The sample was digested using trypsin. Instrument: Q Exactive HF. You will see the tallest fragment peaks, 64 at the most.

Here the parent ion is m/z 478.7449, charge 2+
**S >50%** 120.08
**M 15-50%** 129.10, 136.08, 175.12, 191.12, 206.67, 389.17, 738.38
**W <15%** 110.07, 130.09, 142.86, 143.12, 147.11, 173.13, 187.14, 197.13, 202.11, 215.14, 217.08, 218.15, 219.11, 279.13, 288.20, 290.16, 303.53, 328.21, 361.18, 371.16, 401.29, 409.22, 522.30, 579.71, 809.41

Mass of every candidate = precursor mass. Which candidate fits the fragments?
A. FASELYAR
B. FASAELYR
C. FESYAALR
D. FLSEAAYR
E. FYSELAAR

A, which is FASELYAR. Count the b and y ions that match: 6 for A, 4 for B, 3 for C, 3 for D and 2 for E.

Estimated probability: 0.98
Ions assigned: 175.12 -> y1, 409.22 -> y3, 522.30 -> y4, 738.38 -> y6, 809.41 -> y7, 219.11 -> b2, 361.18 -> y6-NH3++, 191.12 -> a2, 217.08 -> internal-SE, 120.08 -> immonium F, 136.08 -> immonium Y